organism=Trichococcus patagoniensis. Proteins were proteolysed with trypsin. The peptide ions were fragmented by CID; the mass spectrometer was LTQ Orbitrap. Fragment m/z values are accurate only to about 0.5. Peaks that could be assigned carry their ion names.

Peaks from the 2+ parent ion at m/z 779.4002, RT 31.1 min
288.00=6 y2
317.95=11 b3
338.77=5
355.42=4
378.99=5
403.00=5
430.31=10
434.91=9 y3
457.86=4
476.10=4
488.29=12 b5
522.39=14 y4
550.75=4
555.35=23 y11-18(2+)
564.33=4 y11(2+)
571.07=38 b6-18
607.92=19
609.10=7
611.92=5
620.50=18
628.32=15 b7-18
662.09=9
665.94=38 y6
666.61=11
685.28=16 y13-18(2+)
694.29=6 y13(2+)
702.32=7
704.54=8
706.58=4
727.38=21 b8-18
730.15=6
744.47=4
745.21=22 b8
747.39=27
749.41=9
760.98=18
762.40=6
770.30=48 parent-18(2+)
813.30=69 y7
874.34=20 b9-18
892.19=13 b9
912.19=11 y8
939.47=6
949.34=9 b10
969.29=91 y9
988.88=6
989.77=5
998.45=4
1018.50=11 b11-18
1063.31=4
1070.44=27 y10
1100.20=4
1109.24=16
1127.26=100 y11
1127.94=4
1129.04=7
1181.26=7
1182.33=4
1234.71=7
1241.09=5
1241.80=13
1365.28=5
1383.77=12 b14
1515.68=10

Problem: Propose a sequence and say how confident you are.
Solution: IGFIGTGVM(+15.99)GSSM(+15.99)IR (99%)

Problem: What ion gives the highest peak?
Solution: The peak at m/z 1127.26 is the ion y11, which here means the last 11 residues (GTGVMGSSMIR), charge 1+.

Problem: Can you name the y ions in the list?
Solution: y2, y3, y4, y6, y7, y8, y9, y10, y11 and y13.

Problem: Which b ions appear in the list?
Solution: b3, b5, b8, b9, b10 and b14.

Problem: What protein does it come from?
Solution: 3-hydroxyisobutyrate dehydrogenase (C8U37_10194, A0A2T5IR08), residues 4 to 18.